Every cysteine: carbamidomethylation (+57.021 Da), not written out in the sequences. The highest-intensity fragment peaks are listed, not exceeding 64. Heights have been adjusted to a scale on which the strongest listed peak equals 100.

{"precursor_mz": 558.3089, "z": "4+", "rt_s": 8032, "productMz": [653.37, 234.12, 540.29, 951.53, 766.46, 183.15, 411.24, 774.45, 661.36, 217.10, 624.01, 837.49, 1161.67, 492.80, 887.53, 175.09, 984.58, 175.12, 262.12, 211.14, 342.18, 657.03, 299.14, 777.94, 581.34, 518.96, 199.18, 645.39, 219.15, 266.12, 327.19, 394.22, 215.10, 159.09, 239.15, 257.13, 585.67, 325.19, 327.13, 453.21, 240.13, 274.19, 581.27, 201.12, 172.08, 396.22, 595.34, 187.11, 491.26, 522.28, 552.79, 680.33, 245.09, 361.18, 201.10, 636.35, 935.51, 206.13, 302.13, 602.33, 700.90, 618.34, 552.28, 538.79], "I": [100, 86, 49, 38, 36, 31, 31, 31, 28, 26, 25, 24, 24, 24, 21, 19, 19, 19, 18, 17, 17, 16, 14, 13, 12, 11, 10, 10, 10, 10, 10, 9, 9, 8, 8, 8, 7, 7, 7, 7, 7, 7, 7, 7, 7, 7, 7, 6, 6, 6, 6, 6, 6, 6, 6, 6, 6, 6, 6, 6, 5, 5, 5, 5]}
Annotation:
175.12  y1
274.19  y2
411.24  y3
206.13  y3++
540.29  y4
653.37  y5
327.19  y5++
766.46  y6
837.49  y7
951.53  y8
1161.67  y10
581.34  y10++
645.39  y11++
777.94  y13++
518.96  y13+++
585.67  y15+++
935.51  y16++
624.01  y16+++
657.03  y17+++
262.12  b2
361.18  b3
394.22  y3-NH3
522.28  y4-H2O
636.35  y5-NH3
700.90  y12-NH3++
245.09  b2-NH3
234.12  a2
183.15  int. PI-CO
187.11  int. VD-CO
201.12  int. SL
211.14  int. PI
215.10  int. VD
266.12  int. HQ
302.13  int. VDS
325.19  int. PIN
396.22  int. PINA
453.21  int. DSLH
Hits:
  NFVDSLHQKPINAIIEHVR	99%
Mods: none | Theoretical neutral mass: 2229.2018 Da | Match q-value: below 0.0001 | Protein: Staphylococcal nuclease domain-containing protein (SND1, A0A671Z3A8) | Residues: 185-203 | Order taken from the database: N1-F2, S5-L6, H7-Q8, P10-I11

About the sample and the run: Biological source: Sparus aurata. Conditions of this sample: material: skin mucus; treatment: hypoxia. Digestion enzyme: trypsin. Spectrometer: Q Exactive.